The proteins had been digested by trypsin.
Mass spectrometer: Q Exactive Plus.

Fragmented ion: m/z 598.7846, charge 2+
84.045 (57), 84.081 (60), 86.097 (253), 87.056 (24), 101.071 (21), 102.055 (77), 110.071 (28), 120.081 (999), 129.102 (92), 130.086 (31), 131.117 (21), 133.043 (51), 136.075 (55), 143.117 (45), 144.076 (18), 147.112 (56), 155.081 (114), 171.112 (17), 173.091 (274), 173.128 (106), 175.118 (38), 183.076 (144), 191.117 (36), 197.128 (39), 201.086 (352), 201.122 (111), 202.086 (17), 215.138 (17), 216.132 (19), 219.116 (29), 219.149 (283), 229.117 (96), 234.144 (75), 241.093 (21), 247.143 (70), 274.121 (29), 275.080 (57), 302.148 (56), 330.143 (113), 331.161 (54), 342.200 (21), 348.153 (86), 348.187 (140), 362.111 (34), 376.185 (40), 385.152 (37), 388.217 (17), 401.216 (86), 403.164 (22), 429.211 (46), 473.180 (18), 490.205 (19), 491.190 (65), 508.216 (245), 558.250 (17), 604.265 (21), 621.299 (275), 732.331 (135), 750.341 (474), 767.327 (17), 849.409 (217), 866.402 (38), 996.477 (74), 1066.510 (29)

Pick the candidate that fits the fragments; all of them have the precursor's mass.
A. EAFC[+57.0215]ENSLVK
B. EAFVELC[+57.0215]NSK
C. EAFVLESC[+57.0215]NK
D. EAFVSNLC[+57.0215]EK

Answer B: EAFVELC[+57.0215]NSK. Per candidate, the matched b and y ions number 5 for A, 10 for B, 7 for C and 6 for D.

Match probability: 99%
Peak labels: 120.08 (imm(F)), 750.34 (y6), 201.09 (b2), 219.15 (int. FV-CO), 621.30 (y5), 173.09 (a2), 86.10 (imm(L/I)), 508.22 (y4), 849.41 (y7), 183.08 (b2-H2O), 348.19 (y3), 732.33 (y6-H2O), 330.14 (b3-H2O), 201.12 (int. VE-CO), 229.12 (int. VE), 129.10 (y1-H2O), 348.15 (b3), 102.06 (a1), 234.14 (y2), 996.48 (y8), 247.14 (int. FV), 491.19 (y4-NH3), 84.08 (imm(K-NH3)), 84.05 (imm(E-H2O)), 275.08 (int. C[+57.0215]N), 147.11 (y1), 302.15 (y5-H2O²⁺), 331.16 (y3-NH3), 133.04 (imm(C(cam))), 429.21 (b4-H2O), 376.19 (int. FVE), 385.15 (int. ELC[+57.0215]-H2O), 362.11 (int. C[+57.0215]NS), 130.09 (y1-NH3), 274.12 (int. LC[+57.0215]), 87.06 (imm(N)), 403.16 (int. ELC[+57.0215]), 342.20 (int. VEL), 490.21 (y4-H2O), 216.13 (y2-H2O), 558.25 (b5-H2O)